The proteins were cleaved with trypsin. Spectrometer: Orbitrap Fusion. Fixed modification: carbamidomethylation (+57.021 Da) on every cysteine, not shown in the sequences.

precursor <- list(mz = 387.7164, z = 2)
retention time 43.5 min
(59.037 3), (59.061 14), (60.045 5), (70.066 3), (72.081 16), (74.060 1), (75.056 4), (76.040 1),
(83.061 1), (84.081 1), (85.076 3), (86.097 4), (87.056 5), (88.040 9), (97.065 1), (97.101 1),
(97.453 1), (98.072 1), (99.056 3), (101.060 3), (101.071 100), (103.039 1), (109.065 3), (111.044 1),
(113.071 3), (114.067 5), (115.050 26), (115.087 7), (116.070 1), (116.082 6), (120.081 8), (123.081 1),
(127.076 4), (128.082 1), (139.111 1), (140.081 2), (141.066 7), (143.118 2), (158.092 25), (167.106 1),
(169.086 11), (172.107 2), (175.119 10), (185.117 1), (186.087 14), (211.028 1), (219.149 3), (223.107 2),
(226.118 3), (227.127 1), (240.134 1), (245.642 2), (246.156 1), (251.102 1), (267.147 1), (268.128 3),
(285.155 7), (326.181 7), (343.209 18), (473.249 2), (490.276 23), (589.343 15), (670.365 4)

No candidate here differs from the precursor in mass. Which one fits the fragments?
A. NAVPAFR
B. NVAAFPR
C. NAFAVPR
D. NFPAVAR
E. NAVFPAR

E - NAVFPAR. Ion types: b and y; matched: 6 for A, 4 for B, 3 for C, 2 for D and 8 for E.

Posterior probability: 99%
Peak assignments:
70.07: imm. P
72.08: imm. V
87.06: a1
120.08: imm. F
158.09: a2
175.12: y1
186.09: b2
245.64: y4^2
246.16: y2
267.15: b3-H2O
268.13: b3-NH3
285.16: b3
326.18: y3-NH3
343.21: y3
473.25: y4-NH3
490.28: y4
589.34: y5